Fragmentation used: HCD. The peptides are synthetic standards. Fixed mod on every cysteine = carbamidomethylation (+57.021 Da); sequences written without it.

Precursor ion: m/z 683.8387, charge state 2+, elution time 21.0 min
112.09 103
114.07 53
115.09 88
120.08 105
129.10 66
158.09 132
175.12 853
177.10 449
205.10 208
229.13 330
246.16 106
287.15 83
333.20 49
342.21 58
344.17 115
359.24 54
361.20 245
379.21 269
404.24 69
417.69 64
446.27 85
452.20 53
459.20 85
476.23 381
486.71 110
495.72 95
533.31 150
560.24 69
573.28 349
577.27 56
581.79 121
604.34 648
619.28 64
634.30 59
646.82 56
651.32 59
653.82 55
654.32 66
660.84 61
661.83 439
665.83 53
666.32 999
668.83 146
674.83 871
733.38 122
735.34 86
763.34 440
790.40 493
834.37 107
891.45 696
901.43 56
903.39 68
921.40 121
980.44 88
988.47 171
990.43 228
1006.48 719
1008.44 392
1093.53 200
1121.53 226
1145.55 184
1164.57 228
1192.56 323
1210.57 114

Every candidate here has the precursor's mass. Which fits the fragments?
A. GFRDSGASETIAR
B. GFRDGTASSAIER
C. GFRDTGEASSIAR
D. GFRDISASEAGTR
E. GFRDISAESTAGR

GFRDTGEASSIAR, choice C.

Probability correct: 0.99
Annotated peaks: 674.83 -> parent-H2O 2+; 175.12 -> y1; 1006.48 -> y10; 891.45 -> y9; 604.34 -> y6; 790.40 -> y8; 177.10 -> a2; 763.34 -> b7; 1008.44 -> b10; 476.23 -> b4; 573.28 -> y11-NH3 2+; 229.13 -> y2-NH3; 1192.56 -> b12; 361.20 -> b3; 1164.57 -> a12; 990.43 -> b10-H2O; 1121.53 -> b11; 205.10 -> b2; 1093.53 -> a11; 1145.55 -> y11-NH3; 988.47 -> y10-H2O; 533.31 -> y5; 158.09 -> y1-NH3; 733.38 -> y7; 921.40 -> b9; 581.79 -> y11 2+; 344.17 -> b3-NH3; 834.37 -> b8; 246.16 -> y2; 120.08 -> immonium F; 112.09 -> immonium R-NH3; 495.72 -> b10-H2O 2+; 980.44 -> a10; 735.34 -> a7; 446.27 -> y4; 459.20 -> b4-NH3; 560.24 -> b5-NH3; 903.39 -> b9-H2O; 417.69 -> b8 2+; 634.30 -> b6; 342.21 -> y3-NH3; 646.82 -> y12-NH3 2+; 577.27 -> b5; 359.24 -> y3; 452.20 -> b9-H2O 2+; 333.20 -> a3